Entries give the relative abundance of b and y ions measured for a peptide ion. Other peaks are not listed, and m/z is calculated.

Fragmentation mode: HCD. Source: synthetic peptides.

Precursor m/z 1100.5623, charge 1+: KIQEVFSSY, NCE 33
182.081 9 y(1)+
242.186 16 b(2)+
269.113 18 y(2)+
356.145 11 y(3)+
370.245 55 b(3)+
499.287 76 b(4)+
503.214 9 y(4)+
598.356 100 b(5)+
602.282 4 y(5)+
745.424 53 b(6)+
832.456 27 b(7)+
859.383 9 y(7)+
919.488 25 b(8)+

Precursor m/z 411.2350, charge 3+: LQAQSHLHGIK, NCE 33
147.113 100 y(1)+
159.113 6 y(3)++
227.642 2 y(4)++
242.150 42 b(2)+
260.197 18 y(2)+
284.184 2 y(5)++
313.187 4 b(3)+
317.218 72 y(3)+
352.714 15 y(6)++
396.230 25 y(7)++
441.246 2 b(4)+
454.277 82 y(4)+
460.259 8 y(8)++
495.778 64 y(9)++
543.296 8 b(10)++
559.807 4 y(10)++
567.361 44 y(5)+
665.337 4 b(6)+
704.420 28 y(6)+
791.452 73 y(7)+
919.511 9 y(8)+
972.501 2 b(9)+
990.548 4 y(9)+

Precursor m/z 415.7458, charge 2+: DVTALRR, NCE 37
175.119 100 y(1)+
215.103 24 b(2)+
258.174 7 y(4)++
308.698 30 y(5)++
316.150 9 b(3)+
331.220 3 y(2)+
358.232 42 y(6)++
444.304 7 y(3)+
515.341 10 y(4)+
616.389 23 y(5)+
656.373 3 b(6)+